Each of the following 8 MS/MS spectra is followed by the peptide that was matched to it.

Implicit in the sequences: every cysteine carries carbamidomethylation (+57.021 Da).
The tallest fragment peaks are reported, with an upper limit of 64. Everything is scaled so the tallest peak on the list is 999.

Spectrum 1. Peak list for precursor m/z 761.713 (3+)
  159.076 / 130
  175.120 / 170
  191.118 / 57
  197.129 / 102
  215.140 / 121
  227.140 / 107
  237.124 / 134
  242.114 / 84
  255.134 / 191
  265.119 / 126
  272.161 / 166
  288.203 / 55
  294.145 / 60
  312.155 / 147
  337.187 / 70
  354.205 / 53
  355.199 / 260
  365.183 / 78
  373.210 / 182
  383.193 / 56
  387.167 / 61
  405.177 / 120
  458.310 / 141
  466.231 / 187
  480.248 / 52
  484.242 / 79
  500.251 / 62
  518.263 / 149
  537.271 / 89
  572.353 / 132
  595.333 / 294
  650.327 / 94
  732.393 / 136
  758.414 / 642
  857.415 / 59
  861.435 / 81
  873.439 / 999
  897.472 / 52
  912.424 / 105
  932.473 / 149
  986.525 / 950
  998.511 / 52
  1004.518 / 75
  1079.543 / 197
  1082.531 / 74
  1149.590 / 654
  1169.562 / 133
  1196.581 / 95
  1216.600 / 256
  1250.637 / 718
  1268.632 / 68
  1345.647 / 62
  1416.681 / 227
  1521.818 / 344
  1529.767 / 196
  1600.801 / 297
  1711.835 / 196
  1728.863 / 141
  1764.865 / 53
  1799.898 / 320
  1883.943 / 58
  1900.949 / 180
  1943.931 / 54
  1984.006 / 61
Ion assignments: 175.120 -> y1 +R; 595.333 -> y5; 732.393 -> y6 +H; 861.435 -> y7 +E; 932.473 -> y8 +A; 1079.543 -> y9 +F; 1216.600 -> y10 +H; 1345.647 -> y11 +E; 1416.681 -> y12 +A; 1529.767 -> y13 +L; 1600.801 -> y14 +A; 1728.863 -> y15 +Q; 1799.898 -> y16 +A; 1900.949 -> y17 +T; 312.155 -> b3 +[Gln->pyro-Glu]-QIS; 383.193 -> b4 +A; 484.242 -> b5 +T; 1711.835 -> y15-NH3; 294.145 -> b3-H2O; 365.183 -> b4-H2O; 466.231 -> b5-H2O; 537.271 -> b6-H2O; 197.129 -> a2; 355.199 -> a4; 272.161 -> internal ISA; 373.210 -> internal ISAT
Ranked matches:
- [Gln->pyro-Glu]-QISATAQALAEHFAEHPHVSR | 99%
Formula: C100H151N31O31
Monoisotopic mass: 2282.1192 Da
Backbone bonds with an ion: 15 of 20

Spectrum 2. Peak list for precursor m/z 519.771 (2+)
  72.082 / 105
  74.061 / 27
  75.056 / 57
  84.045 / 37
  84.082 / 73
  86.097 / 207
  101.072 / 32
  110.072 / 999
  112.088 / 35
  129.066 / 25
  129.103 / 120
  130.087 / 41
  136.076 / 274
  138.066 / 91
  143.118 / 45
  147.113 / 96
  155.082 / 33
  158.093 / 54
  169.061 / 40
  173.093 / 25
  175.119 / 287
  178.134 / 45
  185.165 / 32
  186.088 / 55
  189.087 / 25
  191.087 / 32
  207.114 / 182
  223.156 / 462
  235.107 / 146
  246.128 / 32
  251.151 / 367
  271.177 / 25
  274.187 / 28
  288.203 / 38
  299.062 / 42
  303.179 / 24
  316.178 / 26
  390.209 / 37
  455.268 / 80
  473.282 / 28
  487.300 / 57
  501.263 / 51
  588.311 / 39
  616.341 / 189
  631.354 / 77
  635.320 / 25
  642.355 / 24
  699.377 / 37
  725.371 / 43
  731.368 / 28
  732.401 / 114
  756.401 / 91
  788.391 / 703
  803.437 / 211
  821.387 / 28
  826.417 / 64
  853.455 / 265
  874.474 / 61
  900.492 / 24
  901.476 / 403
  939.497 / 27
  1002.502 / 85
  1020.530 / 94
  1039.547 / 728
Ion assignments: 175.119 -> y1 +R; 288.203 -> y2 +L; 487.300 -> y4 +AQ; 616.341 -> y5 +E; 731.368 -> y6 +D; 788.391 -> y7 +G; 901.476 -> y8 +L; 251.151 -> b2 +HL; 158.093 -> y1-NH3; 271.177 -> y2-NH3; 223.156 -> a2; 84.045 -> imm(E-H2O); 86.097 -> imm(L/I); 101.072 -> imm(Q); 110.072 -> imm(H); 112.088 -> imm(R-NH3)
Ranked matches:
- HLGDEAQLR | 99%
Formula: C43H71N15O15
Monoisotopic mass: 1037.5254 Da
Backbone bonds with an ion: 7 of 8

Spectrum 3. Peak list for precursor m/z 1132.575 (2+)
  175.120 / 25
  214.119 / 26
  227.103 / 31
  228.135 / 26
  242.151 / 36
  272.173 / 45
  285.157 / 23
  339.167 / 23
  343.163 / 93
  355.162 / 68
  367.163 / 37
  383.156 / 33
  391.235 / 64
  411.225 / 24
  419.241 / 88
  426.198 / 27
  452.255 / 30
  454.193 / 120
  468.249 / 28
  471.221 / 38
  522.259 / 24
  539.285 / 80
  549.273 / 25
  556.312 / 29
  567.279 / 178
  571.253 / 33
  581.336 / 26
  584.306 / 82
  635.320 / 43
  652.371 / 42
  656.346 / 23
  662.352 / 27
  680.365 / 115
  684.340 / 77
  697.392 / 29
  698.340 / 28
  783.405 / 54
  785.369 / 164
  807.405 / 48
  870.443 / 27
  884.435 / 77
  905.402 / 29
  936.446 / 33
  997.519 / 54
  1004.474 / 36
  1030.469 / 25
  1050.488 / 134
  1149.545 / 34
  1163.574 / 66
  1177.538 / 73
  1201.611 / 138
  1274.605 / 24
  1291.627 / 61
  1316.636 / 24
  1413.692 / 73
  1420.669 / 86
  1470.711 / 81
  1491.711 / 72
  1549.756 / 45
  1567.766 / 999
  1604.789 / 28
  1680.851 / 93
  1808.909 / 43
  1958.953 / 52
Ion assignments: 391.235 -> y3 +PFK; 698.340 -> y5 +CF; 785.369 -> y6 +S; 884.435 -> y7 +V; 997.519 -> y8 +L; 1201.611 -> y10 +GF; 1316.636 -> y11 +D; 1413.692 -> y12 +P; 1470.711 -> y13 +G; 1567.766 -> y14 +P; 1680.851 -> y15 +L; 1808.909 -> y17 +GA; 343.163 -> b3 +LDN; 584.306 -> b6 +LGA; 697.392 -> b7 +L; 1549.756 -> y14-H2O; 567.279 -> b6-NH3; 680.365 -> b7-NH3; 556.312 -> a6; 228.135 -> internal NL; 242.151 -> internal LGA; 285.157 -> internal NLG; 367.163 -> internal PGPD; 571.253 -> internal PGPDGF
Ranked matches:
- LDNLGALPGPDGFLVSCFPFK | 99%
Formula: C106H158N24O29S
Monoisotopic mass: 2263.1347 Da
Backbone bonds with an ion: 13 of 20

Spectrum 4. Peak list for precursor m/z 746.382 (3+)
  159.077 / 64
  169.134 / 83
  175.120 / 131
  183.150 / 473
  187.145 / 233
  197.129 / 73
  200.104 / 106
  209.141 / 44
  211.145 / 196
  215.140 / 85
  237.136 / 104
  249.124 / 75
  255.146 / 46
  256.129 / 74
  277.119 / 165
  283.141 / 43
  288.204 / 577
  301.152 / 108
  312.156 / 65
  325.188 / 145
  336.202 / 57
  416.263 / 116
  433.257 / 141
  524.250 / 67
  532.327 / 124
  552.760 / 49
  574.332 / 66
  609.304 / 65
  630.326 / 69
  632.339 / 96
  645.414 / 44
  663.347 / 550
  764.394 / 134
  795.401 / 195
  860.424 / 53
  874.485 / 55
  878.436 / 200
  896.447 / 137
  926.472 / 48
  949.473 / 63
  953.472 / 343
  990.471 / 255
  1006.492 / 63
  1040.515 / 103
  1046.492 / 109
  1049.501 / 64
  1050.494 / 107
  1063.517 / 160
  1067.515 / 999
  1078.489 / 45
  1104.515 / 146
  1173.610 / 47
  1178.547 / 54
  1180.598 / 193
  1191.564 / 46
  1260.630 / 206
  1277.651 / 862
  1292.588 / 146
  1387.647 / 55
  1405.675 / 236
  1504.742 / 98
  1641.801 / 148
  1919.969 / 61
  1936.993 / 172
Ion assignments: 175.120 -> y1 +R; 288.204 -> y2 +I; 663.347 -> y5 +PYD; 764.394 -> y6 +T; 878.436 -> y7 +N; 949.473 -> y8 +A; 1006.492 -> y9 +G; 1063.517 -> y10 +G; 1178.547 -> y11 +D; 1292.588 -> y12 +N; 1405.675 -> y13 +I; 1504.742 -> y14 +V; 1641.801 -> y15 +H; 1936.993 -> y18 +PVV; 200.104 -> b3 +AAG; 301.152 -> b4 +T; 860.424 -> y7-H2O; 1046.492 -> y10-NH3; 1919.969 -> y18-NH3; 283.141 -> b4-H2O; 256.129 -> internal GTP; 336.202 -> internal VVH; 433.257 -> internal PVVH; 532.327 -> internal PVVHV; 645.414 -> internal PVVHVI
Ranked matches:
- AAGTPVVHVINDGGANTPYDIR | 99%
Formula: C97H153N29O32
Monoisotopic mass: 2236.1236 Da
Backbone bonds with an ion: 15 of 21

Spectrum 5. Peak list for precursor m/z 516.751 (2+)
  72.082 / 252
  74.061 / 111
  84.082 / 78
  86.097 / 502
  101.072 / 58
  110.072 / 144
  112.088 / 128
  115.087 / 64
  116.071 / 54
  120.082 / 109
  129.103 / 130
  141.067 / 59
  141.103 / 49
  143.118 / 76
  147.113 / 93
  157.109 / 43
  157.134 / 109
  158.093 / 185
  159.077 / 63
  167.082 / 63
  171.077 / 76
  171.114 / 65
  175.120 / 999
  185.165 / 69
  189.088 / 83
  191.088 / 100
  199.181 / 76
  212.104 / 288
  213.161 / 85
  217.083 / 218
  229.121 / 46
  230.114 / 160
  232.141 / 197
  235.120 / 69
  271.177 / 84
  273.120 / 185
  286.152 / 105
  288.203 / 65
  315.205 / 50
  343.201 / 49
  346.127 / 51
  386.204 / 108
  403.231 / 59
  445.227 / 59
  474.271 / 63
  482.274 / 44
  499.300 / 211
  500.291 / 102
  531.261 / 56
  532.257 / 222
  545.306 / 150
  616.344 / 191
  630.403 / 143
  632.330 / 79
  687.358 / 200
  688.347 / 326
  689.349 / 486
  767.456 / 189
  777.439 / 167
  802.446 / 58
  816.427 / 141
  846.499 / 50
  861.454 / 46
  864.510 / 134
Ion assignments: 175.120 -> y1 +R; 403.231 -> y3 +LD; 474.271 -> y4 +A; 545.306 -> y5 +A; 616.344 -> y6 +A; 816.427 -> y8 +EA; 217.083 -> b2 +TD; 346.127 -> b3 +E; 157.109 -> y1-H2O; 158.093 -> y1-NH3; 273.120 -> y2-NH3; 386.204 -> y3-NH3; 74.061 -> a1; 189.088 -> a2; 86.097 -> imm(L/I); 112.088 -> imm(R-NH3)
Ranked matches:
- TDEAAAALDR | 99%
Formula: C41H69N13O18
Monoisotopic mass: 1031.4884 Da
Backbone bonds with an ion: 7 of 9

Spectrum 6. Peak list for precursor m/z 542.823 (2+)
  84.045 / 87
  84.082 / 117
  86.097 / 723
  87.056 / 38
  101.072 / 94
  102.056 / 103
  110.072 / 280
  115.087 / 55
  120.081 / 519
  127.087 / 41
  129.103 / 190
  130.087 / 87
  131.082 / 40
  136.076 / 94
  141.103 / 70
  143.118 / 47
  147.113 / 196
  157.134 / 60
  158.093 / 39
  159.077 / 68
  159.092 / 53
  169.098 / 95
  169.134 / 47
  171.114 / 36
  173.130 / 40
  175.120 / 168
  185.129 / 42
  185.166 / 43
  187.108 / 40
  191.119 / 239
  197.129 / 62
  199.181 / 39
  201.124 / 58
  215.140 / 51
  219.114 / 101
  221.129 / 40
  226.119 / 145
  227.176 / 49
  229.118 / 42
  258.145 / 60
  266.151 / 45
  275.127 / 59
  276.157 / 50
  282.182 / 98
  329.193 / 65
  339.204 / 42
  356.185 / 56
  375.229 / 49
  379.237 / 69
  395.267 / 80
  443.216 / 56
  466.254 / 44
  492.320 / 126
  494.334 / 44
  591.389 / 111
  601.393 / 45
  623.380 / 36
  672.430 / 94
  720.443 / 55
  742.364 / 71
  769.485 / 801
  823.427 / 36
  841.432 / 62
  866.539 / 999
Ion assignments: 147.113 -> y1 +K; 276.157 -> y2 +E; 375.229 -> y3 +V; 601.393 -> y5 +LL; 672.430 -> y6 +A; 769.485 -> y7 +P; 866.539 -> y8 +P; 219.114 -> b2 +FA; 129.103 -> y1-H2O; 130.087 -> y1-NH3; 258.145 -> y2-H2O; 191.119 -> a2; 141.103 -> internal AP-CO; 157.134 -> internal AL-CO; 169.098 -> internal AP; 185.129 -> internal AL; 199.181 -> internal LL-CO; 201.124 -> internal VE-CO; 227.176 -> internal LL; 229.118 -> internal VE; 266.151 -> internal APP; 282.182 -> internal PAL; 379.237 -> internal PPAL; 395.267 -> internal PALL; 492.320 -> internal PPALL; 494.334 -> internal PALLV; 591.389 -> internal PPALLV; 623.380 -> internal PALLVE; 84.045 -> imm(E-H2O); 84.082 -> imm(K-NH3); 86.097 -> imm(L/I); 102.056 -> imm(E); 120.081 -> imm(F)
Ranked matches:
- FAPPALLVEK | 99%
Formula: C53H85N11O13
Monoisotopic mass: 1083.6328 Da
Backbone bonds with an ion: 7 of 9

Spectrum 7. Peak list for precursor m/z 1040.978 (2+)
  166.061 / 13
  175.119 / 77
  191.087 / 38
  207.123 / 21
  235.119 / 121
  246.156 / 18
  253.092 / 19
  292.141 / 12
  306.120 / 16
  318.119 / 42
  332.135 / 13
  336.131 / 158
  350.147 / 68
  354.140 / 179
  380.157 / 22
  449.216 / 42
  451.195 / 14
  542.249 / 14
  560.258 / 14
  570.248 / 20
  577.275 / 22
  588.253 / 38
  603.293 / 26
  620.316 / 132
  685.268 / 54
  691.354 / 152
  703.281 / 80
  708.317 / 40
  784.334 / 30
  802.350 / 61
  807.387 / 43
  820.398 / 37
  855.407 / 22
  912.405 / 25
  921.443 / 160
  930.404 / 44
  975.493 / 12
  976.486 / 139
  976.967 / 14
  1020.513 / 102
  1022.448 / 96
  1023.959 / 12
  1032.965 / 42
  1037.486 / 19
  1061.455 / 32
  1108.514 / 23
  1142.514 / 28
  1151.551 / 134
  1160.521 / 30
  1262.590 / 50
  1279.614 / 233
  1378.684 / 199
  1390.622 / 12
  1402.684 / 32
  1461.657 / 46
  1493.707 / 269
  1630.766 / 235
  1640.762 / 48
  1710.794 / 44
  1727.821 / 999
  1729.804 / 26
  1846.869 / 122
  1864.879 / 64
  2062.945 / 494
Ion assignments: 175.119 -> y1 +R; 246.156 -> y2 +A; 620.316 -> y5 +PNY; 691.354 -> y6 +A; 820.398 -> y7 +E; 921.443 -> y8 +T; 1020.513 -> y9 +V; 1151.551 -> y10 +M; 1279.614 -> y11 +Q; 1378.684 -> y12 +V; 1493.707 -> y13 +D; 1630.766 -> y14 +H; 1727.821 -> y15 +P; 1864.879 -> y16 +H; 354.140 -> b3 +ESH; 451.195 -> b4 +P; 588.253 -> b5 +H; 703.281 -> b6 +D; 802.350 -> b7 +V; 930.404 -> b8 +Q; 1061.455 -> b9 +M; 1160.521 -> b10 +V; 1461.657 -> b13 +TEA; 603.293 -> y5-NH3; 1262.590 -> y11-NH3; 1710.794 -> y15-NH3; 855.407 -> y15-H2O++; 1846.869 -> y16-H2O; 336.131 -> b3-H2O; 570.248 -> b5-H2O; 685.268 -> b6-H2O; 784.334 -> b7-H2O; 912.405 -> b8-H2O; 1142.514 -> b10-H2O; 560.258 -> a5; 207.123 -> internal HP-CO; 235.119 -> internal HP; 253.092 -> internal HD; 350.147 -> internal PHD; 449.216 -> internal PHDV; 577.275 -> internal PHDVQ; 708.317 -> internal PHDVQM
Ranked matches:
- ESHPHDVQMVTEAPNYAR | 99%
Formula: C88H133N27O30S
Monoisotopic mass: 2079.9432 Da
Backbone bonds with an ion: 14 of 17

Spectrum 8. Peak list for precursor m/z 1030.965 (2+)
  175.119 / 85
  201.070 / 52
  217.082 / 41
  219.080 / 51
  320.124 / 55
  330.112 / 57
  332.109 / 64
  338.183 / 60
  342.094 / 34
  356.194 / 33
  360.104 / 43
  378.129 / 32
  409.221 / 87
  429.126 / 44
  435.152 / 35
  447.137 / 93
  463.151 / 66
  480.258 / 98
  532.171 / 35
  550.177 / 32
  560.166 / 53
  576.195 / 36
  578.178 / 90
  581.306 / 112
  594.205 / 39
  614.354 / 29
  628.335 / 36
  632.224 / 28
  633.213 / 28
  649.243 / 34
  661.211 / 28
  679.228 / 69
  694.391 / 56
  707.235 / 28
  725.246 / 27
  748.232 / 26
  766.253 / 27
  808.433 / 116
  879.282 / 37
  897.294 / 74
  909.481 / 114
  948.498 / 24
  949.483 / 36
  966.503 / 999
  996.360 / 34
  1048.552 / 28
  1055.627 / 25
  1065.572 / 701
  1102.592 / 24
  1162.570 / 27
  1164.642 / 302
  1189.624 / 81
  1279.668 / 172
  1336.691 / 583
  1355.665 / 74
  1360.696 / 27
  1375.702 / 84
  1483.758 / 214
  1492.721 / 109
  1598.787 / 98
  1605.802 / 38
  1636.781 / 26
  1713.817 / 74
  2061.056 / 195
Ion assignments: 175.119 -> y1 +R; 338.183 -> y2 +Y; 409.221 -> y3 +A; 480.258 -> y4 +A; 581.306 -> y5 +T; 694.391 -> y6 +L; 808.433 -> y7 +N; 909.481 -> y8 +T; 966.503 -> y9 +G; 1065.572 -> y10 +V; 1164.642 -> y11 +V; 1279.668 -> y12 +D; 1336.691 -> y13 +G; 1483.758 -> y14 +F; 1598.787 -> y15 +D; 1713.817 -> y16 +D; 219.080 -> b2 +MS; 463.151 -> b4 +ED; 578.178 -> b5 +D; 725.246 -> b6 +F; 897.294 -> b8 +GD; 996.360 -> b9 +V; 948.498 -> y9-H2O; 949.483 -> y9-NH3; 1048.552 -> y10-NH3; 201.070 -> b2-H2O; 330.112 -> b3-H2O; 560.166 -> b5-H2O; 707.235 -> b6-H2O; 879.282 -> b8-H2O; 435.152 -> a4; 217.082 -> internal SE; 320.124 -> internal DFG; 332.109 -> internal SED; 342.094 -> internal EDD-H2O; 360.104 -> internal EDD; 378.129 -> internal DDF; 447.137 -> internal SEDD
Ranked matches:
- MSEDDFGDVVGTNLTAAYR | 99%
Formula: C87H133N23O33S
Monoisotopic mass: 2059.9157 Da
Backbone bonds with an ion: 17 of 18

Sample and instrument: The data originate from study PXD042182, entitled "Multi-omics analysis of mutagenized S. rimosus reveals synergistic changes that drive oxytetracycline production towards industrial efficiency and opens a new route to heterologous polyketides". The sample was prepared from Streptomyces rimosus subsp. rimosus. Proteolysis was carried out with trypsin. Instrument: Q Exactive HF. Fragment peaks have been charge-reduced to 1+ wherever their charge could be determined.